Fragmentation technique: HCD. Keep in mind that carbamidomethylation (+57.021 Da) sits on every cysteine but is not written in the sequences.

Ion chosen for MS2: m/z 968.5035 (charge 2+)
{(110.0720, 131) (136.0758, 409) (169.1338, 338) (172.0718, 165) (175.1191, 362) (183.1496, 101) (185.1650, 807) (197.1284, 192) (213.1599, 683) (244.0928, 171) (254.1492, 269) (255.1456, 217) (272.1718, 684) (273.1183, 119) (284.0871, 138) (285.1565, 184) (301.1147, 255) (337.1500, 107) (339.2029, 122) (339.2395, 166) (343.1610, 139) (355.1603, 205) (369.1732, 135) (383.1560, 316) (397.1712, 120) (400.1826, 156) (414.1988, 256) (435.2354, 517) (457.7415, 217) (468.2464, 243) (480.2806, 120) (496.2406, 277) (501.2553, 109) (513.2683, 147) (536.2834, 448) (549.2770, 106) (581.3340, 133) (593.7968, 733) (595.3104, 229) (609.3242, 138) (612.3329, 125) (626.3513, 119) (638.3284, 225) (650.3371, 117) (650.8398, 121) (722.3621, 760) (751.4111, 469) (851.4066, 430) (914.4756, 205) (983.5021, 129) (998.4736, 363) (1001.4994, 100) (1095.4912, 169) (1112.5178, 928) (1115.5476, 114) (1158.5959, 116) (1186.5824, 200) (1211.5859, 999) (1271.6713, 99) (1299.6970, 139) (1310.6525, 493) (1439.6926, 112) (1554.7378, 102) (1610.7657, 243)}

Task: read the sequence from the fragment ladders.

Charge 2+ and m/z 968.5035 put the neutral mass of the precursor at 1934.992 Da.

In the y series, reading runs from the C-terminus and begins at water plus a proton (19.018):
y1 175.1191: +156.1013 = R
y2 272.1718: +97.0527 = P
y3 435.2354: +163.0636 = Y
y4 536.2834: +101.0480 = T
y5 722.3621: +186.0787 = W
y6 851.4066: +129.0445 = E
y7 998.4736: +147.0670 = F
y8 1112.5178: +114.0442 = N
y9 1211.5859: +99.0681 = V
y10 1310.6525: +99.0666 = V
y11 1439.6926: +129.0401 = E
y13 1610.7657: +171.0731 = a mass that would fit G + N
From the last y ion up to MH+: 325.23 = a gap (residues unknown)

b fragments, read from the N-terminus, starting with one proton (1.007):
b2 213.1599: +212.1526 = a mass that would fit L/I + V
b? 626.3513: +413.1914 = a gap (residues unknown)

From b 213.1599, y 1610.7657 and the neutral mass: 113.08 = L/I

These singly charged ions give only part of the sequence: <212.1526>L<171.0731>EVVNFEWTYPR. Any L could be I.

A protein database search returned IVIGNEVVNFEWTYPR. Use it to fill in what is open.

212.1526 Da is IV, whose residues add up to 212.152.
171.0731 Da is GN, whose residues add up to 171.064.
The whole peptide comes to 1934.989 Da, against 1934.992 measured.

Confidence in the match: 99%
Identified fragments:
y9: 1211.5859
y8: 1112.5178
a2: 185.1650
y5: 722.3621
y2: 272.1718
b2: 213.1599
y3: 435.2354
y10: 1310.6525
y4: 536.2834
y6: 851.4066
Imm-Y: 136.0758
y7: 998.4736
y1: 175.1191
internal IGNE: 414.1988
internal GNE: 301.1147
y13: 1610.7657
y2-NH3: 255.1456
internal IGN: 285.1565
internal NE: 244.0928
y8-NH3: 1095.4912
internal GN: 172.0718
internal GNEV: 400.1826
internal NEV: 343.1610
b6-NH3: 609.3242
b5-NH3: 480.2806
b6: 626.3513
y11: 1439.6926